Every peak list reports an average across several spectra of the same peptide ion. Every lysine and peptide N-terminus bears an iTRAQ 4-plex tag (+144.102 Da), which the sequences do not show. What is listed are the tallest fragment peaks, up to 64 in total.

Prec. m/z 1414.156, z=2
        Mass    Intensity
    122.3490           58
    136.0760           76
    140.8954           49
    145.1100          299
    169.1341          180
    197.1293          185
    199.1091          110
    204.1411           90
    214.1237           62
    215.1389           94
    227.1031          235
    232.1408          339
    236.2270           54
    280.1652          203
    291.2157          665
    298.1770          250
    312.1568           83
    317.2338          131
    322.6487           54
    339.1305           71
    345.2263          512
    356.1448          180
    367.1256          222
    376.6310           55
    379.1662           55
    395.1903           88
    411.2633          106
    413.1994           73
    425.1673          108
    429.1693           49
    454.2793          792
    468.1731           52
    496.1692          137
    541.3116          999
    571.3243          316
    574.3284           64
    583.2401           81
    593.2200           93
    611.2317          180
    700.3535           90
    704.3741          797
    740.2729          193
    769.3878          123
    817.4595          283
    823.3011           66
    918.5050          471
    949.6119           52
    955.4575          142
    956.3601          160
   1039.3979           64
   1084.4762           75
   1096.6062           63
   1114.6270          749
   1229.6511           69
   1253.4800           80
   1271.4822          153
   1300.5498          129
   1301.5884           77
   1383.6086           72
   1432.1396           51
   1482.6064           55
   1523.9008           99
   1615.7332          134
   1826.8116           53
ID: SLPEES(+79.97)GEETDTVDPVTLYSYK
Match probability: 0.98
Mods: phosphorylation on S6 | Backbone bonds with an ion: 11 of 21 | Protein match: Inter-alpha-trypsin inhibitor heavy chain H2 (Itih2, Q61703) | Species: Mus musculus
Explained peaks:
y1 291.2157
y2 454.2793
y3 541.3116
y4 704.3741
y5 817.4595
y6 918.5050
y8 1114.6270
y9 1229.6511
b1 232.1408
b2 345.2263
b4 571.3243
b6-H3PO4 769.3878
b8-H3PO4 955.4575
a2 317.2338
int(PV-CO) 169.1341
int(PV) 197.1293
int(PE-CO) 199.1091
int(TL) 215.1389
int(PE) 227.1031
int(PVT-H2O) 280.1652
int(PVT) 298.1770
int(VDP) 312.1568
int(PEE) 356.1448
int(PVTL) 411.2633
int(TVDP) 413.1994
int(PVTLY) 574.3284
imm Y 136.0760
tag ion 145.1100

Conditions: Organism: Mus musculus. The data were collected using HCD fragmentation.